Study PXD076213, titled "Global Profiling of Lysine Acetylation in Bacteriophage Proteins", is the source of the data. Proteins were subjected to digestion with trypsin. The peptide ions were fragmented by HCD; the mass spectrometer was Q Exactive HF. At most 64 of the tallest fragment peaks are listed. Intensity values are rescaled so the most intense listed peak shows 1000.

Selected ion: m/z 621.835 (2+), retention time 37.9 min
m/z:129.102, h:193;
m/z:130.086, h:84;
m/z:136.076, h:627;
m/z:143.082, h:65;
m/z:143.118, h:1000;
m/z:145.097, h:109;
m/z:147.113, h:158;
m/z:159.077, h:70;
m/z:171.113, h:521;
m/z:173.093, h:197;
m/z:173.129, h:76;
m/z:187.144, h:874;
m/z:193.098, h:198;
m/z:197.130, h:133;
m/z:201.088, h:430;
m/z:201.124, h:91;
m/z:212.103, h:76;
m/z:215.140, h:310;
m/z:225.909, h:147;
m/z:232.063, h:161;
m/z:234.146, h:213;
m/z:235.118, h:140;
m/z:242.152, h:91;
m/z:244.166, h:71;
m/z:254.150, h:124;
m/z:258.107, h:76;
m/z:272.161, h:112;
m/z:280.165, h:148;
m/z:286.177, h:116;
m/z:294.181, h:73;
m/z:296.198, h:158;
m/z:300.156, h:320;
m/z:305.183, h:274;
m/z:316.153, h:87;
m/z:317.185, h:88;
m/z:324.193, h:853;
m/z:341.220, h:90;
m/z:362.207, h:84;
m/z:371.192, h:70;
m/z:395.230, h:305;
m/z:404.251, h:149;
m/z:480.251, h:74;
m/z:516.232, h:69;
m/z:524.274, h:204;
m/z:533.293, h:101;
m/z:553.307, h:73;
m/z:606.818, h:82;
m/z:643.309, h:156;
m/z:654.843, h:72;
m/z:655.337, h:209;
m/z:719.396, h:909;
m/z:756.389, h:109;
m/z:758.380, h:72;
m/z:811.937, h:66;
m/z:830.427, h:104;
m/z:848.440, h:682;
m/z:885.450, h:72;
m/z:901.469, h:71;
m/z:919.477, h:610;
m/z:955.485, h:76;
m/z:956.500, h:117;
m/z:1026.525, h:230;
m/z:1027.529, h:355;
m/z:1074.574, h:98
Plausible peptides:
- (pyro)-QIVAEVSEVASK [0.99]
Modified residues: cyclisation to pyroglutamate on the N-terminus
Formula: C54H91N13O20
Intensity explained: 41%
Backbone bonds with an ion: 8 of 11
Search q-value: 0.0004
Observed mass: 1241.655 Da
Peak labels: {"y1": 147.113, "y2": 234.146, "y3": 305.183, "y4": 404.251, "y5": 533.293, "y7": 719.396, "y8": 848.440, "y9": 919.477, "b3": 324.193, "b4": 395.230, "b5": 524.274, "y1-H2O": 129.102, "y1-NH3": 130.086, "y8-H2O": 830.427, "y9-H2O": 901.469, "a2": 197.130, "a3": 296.198, "internal VAE": 300.156, "internal EVS": 316.153}
Likely co-fragmented peptide: TLAAQLYGEFK, charge 2, m/z 620.83; its peaks: b2 215.140, b3 286.177, y2 294.181, y4 480.251, y5 643.309, y9 1026.525